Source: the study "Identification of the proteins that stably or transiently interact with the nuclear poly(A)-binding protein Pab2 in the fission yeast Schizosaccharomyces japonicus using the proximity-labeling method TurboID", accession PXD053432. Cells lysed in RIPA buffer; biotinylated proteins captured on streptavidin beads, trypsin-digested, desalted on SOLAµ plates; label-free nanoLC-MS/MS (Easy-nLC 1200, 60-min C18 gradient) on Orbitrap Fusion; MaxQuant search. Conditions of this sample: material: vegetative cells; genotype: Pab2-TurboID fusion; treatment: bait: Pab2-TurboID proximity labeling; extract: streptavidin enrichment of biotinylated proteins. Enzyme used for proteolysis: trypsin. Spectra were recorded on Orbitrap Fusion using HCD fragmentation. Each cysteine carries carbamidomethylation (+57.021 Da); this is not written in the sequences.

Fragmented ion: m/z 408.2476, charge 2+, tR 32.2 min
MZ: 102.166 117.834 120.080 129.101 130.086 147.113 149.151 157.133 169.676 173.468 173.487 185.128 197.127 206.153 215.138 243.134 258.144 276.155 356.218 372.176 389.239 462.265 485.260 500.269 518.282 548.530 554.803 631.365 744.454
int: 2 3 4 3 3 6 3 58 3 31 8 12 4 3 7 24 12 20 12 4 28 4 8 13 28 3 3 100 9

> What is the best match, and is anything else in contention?
1) IELAIEK | 95%

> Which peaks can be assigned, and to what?
129.101 y1-H2O+
130.086 y1-NH3+
147.113 y1+
215.138 a2+
243.134 b2+
258.144 y2-H2O+
276.155 y2+
356.218 b3+
389.239 y3+